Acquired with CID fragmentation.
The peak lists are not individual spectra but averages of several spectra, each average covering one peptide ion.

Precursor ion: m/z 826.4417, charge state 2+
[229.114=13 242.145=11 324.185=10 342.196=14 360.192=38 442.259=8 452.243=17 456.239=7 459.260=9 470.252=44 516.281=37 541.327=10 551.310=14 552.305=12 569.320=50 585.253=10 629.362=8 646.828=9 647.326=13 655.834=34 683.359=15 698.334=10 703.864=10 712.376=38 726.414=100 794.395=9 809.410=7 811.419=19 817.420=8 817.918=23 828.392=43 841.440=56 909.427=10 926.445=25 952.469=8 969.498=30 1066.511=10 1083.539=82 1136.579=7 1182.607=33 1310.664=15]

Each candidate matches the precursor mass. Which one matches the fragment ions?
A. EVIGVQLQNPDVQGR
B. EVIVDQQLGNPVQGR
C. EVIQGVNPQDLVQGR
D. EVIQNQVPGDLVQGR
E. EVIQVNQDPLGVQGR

E.

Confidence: high, 99%
Fragment annotation:
- 229.114: b2
- 242.145: int IQ
- 324.185: b3-18
- 342.196: b3
- 360.192: y3
- 442.259: a4
- 452.243: b4-18
- 459.260: y4
- 470.252: b4
- 516.281: y5
- 541.327: a5
- 551.310: b5-18
- 552.305: int PLGVQG
- 569.320: b5
- 629.362: y6
- 646.828: y12-18^2+
- 647.326: y12-17^2+
- 655.834: y12^2+
- 683.359: b6
- 703.864: y13-17^2+
- 712.376: y13^2+
- 726.414: y7
- 794.395: b7-17
- 811.419: b7
- 817.420: parent-18^2+
- 817.918: parent-17^2+
- 841.440: y8
- 909.427: b8-17
- 926.445: b8
- 952.469: y9-17
- 969.498: y9
- 1066.511: y10-17
- 1083.539: y10
- 1136.579: b10
- 1182.607: y11
- 1310.664: y12